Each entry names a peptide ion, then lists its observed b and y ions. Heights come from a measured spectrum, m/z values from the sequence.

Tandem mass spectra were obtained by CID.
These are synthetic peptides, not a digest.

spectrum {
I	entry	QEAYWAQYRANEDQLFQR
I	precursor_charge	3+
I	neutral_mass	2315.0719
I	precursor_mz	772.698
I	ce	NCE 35
m/z, Abundance, label
258.1085, 2, b2
282.1686, 1, y4++
303.1775, 2, y2
329.1456, 2, b3
346.1979, 1, y5++
403.7114, 1, y6++
450.2459, 7, y3
468.2327, 1, y7++
492.2089, 1, b4
525.2542, 1, y8++
560.7727, 1, y9++
563.3300, 4, y4
598.7778, 1, b9++
634.2964, 2, b10++
638.8233, 15, y10++
678.2882, 1, b5
691.3178, 24, b11++
691.3886, 24, y5
720.3549, 13, y11++
749.3253, 2, b6
755.8391, 4, b12++
784.3842, 15, y12++
806.4155, 9, y6
813.3526, 2, b13++
819.9028, 100, y13++
877.3819, 2, b14++
877.3839, 2, b7
912.9424, 95, y14++
933.9239, 1, b15++
935.4581, 3, y7
994.4741, 35, y15++
1007.4581, 1, b16++
1029.9927, 81, y16++
1040.4473, 1, b8
1049.5011, 2, y8
1071.4874, 1, b17++
1120.5382, 4, y9
1267.5854, 1, b10
1276.6393, 1, y10
1381.6284, 1, b11
1510.6710, 1, b12
1625.6979, 1, b13
}

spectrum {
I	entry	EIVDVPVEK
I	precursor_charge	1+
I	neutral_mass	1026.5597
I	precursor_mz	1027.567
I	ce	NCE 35
m/z, Abundance, label
342.2024, 1, b3
375.2238, 2, y3
457.2293, 6, b4
472.2766, 100, y4
556.2977, 6, b5
571.3450, 40, y5
653.3505, 2, b6
686.3719, 9, y6
752.4189, 1, b7
785.4404, 5, y7
881.4615, 3, b8
898.5244, 3, y8
}

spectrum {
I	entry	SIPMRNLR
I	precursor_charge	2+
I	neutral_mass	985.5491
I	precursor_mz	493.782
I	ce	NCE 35
m/z, Abundance, label
175.1190, 11, y1
201.1234, 6, b2
279.6772, 1, y4++
288.2030, 3, y2
293.1625, 2, b5++
298.1761, 1, b3
345.1974, 1, y5++
350.1840, 1, b6++
393.7238, 100, y6++
402.2459, 7, y3
406.7260, 1, b7++
429.2166, 1, b4
450.2658, 4, y7++
558.3470, 1, y4
585.3177, 3, b5
689.3875, 2, y5
699.3607, 4, b6
786.4403, 17, y6
812.4447, 16, b7
899.5244, 1, y7
}

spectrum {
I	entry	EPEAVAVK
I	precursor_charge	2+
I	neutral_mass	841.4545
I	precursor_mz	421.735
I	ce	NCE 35
m/z, Abundance, label
147.1128, 10, y1
227.1026, 3, b2
244.1656, 1, y5++
246.1812, 10, y2
308.6869, 1, y6++
317.2183, 100, y3
356.1452, 1, b3
357.2133, 2, y7++
416.2867, 27, y4
427.1823, 1, b4
487.3239, 12, y5
526.2507, 1, b5
597.2878, 1, b6
616.3665, 6, y6
696.3563, 1, b7
713.4192, 1, y7
}

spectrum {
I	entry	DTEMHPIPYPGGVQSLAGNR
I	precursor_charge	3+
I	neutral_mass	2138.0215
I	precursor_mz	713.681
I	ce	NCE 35
m/z, Abundance, label
209.1139, 1, y4++
217.0819, 1, b2
265.6559, 1, y5++
289.1619, 2, y2
309.1719, 1, y6++
346.1245, 20, b3
346.1833, 20, y3
356.1420, 1, b6++
373.2012, 2, y7++
412.6840, 1, b7++
417.2205, 31, y4
422.7354, 2, y8++
451.2462, 1, y9++
461.2104, 4, b8++
477.1650, 2, b4
528.2833, 100, y11++
530.3045, 19, y5
542.7421, 8, b9++
591.2684, 8, b10++
609.8149, 2, y12++
614.2239, 6, b5
617.3365, 34, y6
619.7792, 4, b11++
648.2899, 15, b12++
658.3413, 29, y13++
697.8241, 39, b13++
745.3951, 23, y7
761.8534, 37, b14++
824.3607, 20, b7
831.9391, 2, y16++
844.4636, 4, y8
861.9114, 38, b16++
897.4594, 56, y17++
901.4850, 3, y9
921.4135, 3, b8
925.9407, 7, b18++
958.5065, 5, y10
961.9807, 3, y18++
982.9622, 3, b19++
1055.5592, 8, y11
1084.4768, 47, b9
1181.5295, 1, b10
1218.6226, 1, y12
1238.5510, 2, b11
1295.5725, 4, b12
1394.6409, 4, b13
1522.6995, 1, b14
}

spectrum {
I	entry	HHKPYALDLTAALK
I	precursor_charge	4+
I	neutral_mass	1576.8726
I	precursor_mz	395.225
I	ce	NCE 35
m/z, Abundance, label
138.0662, 1, b2++
147.1128, 6, y1
166.1206, 1, y3++
167.4291, 1, b4+++
201.6392, 17, y4++
202.1137, 17, b3++
245.4626, 1, b6+++
250.6400, 2, b4++
252.1630, 21, y5++
260.1969, 8, y2
275.1251, 8, b2
283.1573, 1, b7+++
308.7050, 3, y6++
321.4996, 2, b8+++
331.2340, 30, y3
332.1717, 9, b5++
359.1943, 7, b9+++
366.2185, 2, y7++
367.6903, 4, b6++
402.2711, 56, y4
403.2201, 15, b3
416.5559, 16, b11+++
424.2323, 3, b7++
435.2589, 1, y12+++
440.2349, 6, b12+++
477.9296, 6, b13+++
480.9452, 1, y13+++
481.7458, 40, b8++
500.2728, 7, b4
503.3188, 12, y5
538.2878, 100, b9++
588.8116, 24, b10++
616.4028, 2, y6
624.3302, 4, b11++
659.8488, 3, b12++
663.3362, 1, b5
716.3908, 1, b13++
720.9141, 1, y13++
731.4298, 1, y7
734.3733, 1, b6
844.5139, 1, y8
}

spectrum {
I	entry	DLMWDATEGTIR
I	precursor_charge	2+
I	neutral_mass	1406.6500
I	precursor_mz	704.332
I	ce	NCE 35
m/z, Abundance, label
229.1183, 12, b2
288.2030, 11, y2
360.1588, 27, b3
374.2034, 2, y7++
389.2507, 10, y3
446.2722, 96, y4
524.7565, 11, y9++
546.2381, 31, b4
575.3148, 24, y5
590.2768, 69, y10++
646.8188, 12, y11++
661.2650, 35, b5
676.3624, 47, y6
732.3021, 15, b6
747.3995, 39, y7
833.3498, 22, b7
862.4265, 100, y8
962.3924, 53, b8
1019.4139, 12, b9
1048.5059, 84, y9
1120.4615, 12, b10
1179.5463, 11, y10
1233.5457, 7, b11
1292.6304, 1, y11
}

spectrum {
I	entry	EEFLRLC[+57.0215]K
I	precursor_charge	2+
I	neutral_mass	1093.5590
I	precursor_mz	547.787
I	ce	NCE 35
m/z, Abundance, label
259.0925, 13, b2
307.1435, 15, y2
338.1767, 1, b5++
345.2100, 3, y5++
406.1609, 7, b3
418.7442, 100, y6++
420.2275, 23, y3
474.7340, 20, b7++
483.2655, 34, y7++
519.2449, 18, b4
576.3286, 33, y4
675.3461, 17, b5
689.4127, 28, y5
788.4301, 19, b6
836.4811, 60, y6
948.4608, 44, b7
965.5237, 2, y7
}

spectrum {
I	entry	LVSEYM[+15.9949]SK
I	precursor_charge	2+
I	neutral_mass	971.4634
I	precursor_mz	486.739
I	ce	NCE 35
m/z, Abundance, label
147.1128, 1, y1
213.1598, 20, b2
234.1448, 1, y2
272.6254, 1, y4++
300.1918, 2, b3
380.6627, 3, y6++
381.1802, 3, y3
429.2344, 2, b4
430.1969, 1, y7++
544.2436, 5, y4
592.2977, 1, b5
673.2861, 4, y5
739.3331, 1, b6
760.3182, 100, y6
826.3651, 1, b7
859.3866, 2, y7
}

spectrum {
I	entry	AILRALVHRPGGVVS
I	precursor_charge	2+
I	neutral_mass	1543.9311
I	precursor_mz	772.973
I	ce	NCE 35
m/z, Abundance, label
298.2125, 6, b3
304.1867, 1, y3
336.1954, 2, y7++
361.2082, 100, y4
369.2552, 4, b7++
418.2296, 1, y5
454.2591, 14, y9++
454.3136, 14, b4
515.2824, 14, y6
525.3508, 6, b5
546.3196, 2, y11++
564.3616, 2, b10++
621.3831, 5, b12++
624.3702, 12, y12++
638.4348, 6, b6
670.9173, 11, b13++
671.3835, 14, y7
680.9122, 5, y13++
720.4515, 65, b14++
737.4543, 31, y14++
737.5032, 31, b7
808.4424, 13, y8
874.5621, 7, b8
907.5108, 9, y9
1020.5949, 10, y10
1030.6632, 2, b9
1091.6320, 13, y11
1127.7161, 1, b10
1184.7374, 1, b11
1247.7332, 1, y12
1340.8274, 1, b13
}